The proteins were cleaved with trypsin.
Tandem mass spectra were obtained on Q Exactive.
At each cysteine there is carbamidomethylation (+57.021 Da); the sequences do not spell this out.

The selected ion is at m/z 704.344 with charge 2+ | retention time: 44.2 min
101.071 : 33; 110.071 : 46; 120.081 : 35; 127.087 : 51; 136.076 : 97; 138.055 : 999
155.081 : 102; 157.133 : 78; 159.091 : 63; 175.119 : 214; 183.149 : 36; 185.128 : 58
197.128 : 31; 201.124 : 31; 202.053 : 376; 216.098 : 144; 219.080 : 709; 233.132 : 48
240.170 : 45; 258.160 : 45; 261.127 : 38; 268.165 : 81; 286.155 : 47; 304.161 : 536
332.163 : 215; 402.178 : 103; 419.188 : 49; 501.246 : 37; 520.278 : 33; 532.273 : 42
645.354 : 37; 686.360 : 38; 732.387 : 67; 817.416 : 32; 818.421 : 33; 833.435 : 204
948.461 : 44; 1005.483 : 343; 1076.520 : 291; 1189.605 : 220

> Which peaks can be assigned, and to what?
155.08  b2-CH4SO
157.13  LA-CO internal
175.12  y1
185.13  LA internal
201.12  SI internal
219.08  b2
233.13  M[+15.9949]L-CO internal
261.13  M[+15.9949]L internal
268.17  b3-CH4SO
304.16  y2
332.16  b3
419.19  y3
532.27  y4
645.35  y5
732.39  y6
833.44  y7
948.46  y8
1005.48  y9
1076.52  y10
1189.61  y11

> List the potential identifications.
AM[+15.9949]LAGDTSILDER
ID confidence: almost certain, 99%

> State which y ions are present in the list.
y1, y2, y3, y4, y5, y6, y7, y8, y9, y10 and y11.

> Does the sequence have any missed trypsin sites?
None.